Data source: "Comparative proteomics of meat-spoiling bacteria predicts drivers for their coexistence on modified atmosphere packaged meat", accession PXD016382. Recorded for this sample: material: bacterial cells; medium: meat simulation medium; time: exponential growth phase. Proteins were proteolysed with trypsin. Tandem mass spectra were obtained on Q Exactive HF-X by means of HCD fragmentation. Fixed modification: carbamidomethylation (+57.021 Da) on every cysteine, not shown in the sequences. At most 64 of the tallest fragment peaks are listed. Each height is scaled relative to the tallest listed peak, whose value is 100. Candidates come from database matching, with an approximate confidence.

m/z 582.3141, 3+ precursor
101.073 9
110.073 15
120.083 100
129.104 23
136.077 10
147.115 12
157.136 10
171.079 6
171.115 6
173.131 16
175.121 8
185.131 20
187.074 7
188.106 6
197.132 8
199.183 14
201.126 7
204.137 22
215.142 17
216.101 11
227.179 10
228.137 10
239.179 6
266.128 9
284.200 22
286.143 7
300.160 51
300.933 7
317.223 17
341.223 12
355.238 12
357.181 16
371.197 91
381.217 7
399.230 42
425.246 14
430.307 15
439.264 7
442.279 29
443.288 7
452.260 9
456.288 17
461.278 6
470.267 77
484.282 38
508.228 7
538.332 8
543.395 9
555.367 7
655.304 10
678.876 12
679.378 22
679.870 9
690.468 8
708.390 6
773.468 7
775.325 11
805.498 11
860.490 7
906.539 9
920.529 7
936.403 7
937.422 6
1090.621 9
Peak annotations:
147.12  y1
204.14  y2
317.22  y3
430.31  y4
543.40  y5
690.47  y6
805.50  y7
906.54  y8
1090.62  y10
655.30  b5
129.10  y1-H2O
284.20  int. LLG
286.14  int. PST
101.07  Q immonium
110.07  H immonium
120.08  F immonium
Rank 1: FNQHQPSTDFLLLGK (prob. 99%)
Modified residues: none; Elemental formula: C80H121N21O23; Calculated monoisotopic mass: 1743.8944 Da; Error: +14.9 ppm; Intensity explained: 29%; Residues the ladder does not order: F1-Q5, P6-S7